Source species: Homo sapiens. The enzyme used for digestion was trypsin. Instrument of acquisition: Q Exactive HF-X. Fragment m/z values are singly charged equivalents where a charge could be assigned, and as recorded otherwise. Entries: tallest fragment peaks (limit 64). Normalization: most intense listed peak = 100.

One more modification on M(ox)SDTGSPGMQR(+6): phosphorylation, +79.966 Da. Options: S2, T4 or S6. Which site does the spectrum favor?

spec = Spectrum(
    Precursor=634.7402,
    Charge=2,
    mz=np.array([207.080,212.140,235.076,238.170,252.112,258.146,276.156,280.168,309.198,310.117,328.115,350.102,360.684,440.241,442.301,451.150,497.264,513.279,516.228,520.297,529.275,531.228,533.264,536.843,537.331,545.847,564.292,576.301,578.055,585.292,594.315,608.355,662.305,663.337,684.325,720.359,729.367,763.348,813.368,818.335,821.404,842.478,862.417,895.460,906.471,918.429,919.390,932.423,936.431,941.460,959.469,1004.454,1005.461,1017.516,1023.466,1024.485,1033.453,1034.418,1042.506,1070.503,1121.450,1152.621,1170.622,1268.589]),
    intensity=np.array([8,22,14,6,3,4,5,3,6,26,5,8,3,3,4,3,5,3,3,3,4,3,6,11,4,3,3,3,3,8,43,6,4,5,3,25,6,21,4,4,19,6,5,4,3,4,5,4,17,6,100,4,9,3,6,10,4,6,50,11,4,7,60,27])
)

It sits on S6: M(ox)SDTGS(ph)PGMQR(+6). When tested against b4 at 451.150 and y7 at 818.335, the placement at S6 holds and the placement at T4 does not. Modification at S6 explains b2 at 235.076, b3 at 350.102 and y9 at 1034.418; modification at S2 does not.

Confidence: 0.99
Labelled peaks: 309.198 y2; 440.241 y3; 497.264 y4; 594.315 y5; 818.335 y7; 919.390 y8; 1034.418 y9; 1121.450 y10; 235.076 b2; 350.102 b3; 451.150 b4; 663.337 y6-H3PO4; 720.359 y7-H3PO4; 360.684 y7-H3PO4^2; 821.404 y8-H3PO4; 936.431 y9-H3PO4; 1023.466 y10-H3PO4; 207.080 a2